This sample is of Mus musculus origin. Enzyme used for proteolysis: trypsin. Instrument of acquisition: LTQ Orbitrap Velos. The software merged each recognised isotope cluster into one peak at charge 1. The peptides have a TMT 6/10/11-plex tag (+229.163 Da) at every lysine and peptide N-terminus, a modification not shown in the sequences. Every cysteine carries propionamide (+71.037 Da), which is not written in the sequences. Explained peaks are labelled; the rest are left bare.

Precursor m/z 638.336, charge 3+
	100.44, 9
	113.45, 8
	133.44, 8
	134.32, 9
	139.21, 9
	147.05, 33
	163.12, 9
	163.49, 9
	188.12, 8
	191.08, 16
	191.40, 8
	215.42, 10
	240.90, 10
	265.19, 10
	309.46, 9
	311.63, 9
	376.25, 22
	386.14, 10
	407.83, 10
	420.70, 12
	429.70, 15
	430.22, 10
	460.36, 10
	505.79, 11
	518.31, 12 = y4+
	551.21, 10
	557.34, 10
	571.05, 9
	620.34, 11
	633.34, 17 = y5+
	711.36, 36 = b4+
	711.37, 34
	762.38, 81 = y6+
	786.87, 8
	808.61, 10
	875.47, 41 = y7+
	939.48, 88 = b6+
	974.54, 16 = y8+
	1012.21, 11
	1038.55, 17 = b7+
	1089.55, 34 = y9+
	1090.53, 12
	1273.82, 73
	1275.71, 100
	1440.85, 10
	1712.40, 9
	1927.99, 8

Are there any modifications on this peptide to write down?
No modifications to list.

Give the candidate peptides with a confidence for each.
HTQDIDVIEDVMLR
Match confidence: almost certain, 99%
Next best: none found

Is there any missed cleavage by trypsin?
There are none.

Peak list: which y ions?
y4, y5, y6, y7, y8 and y9.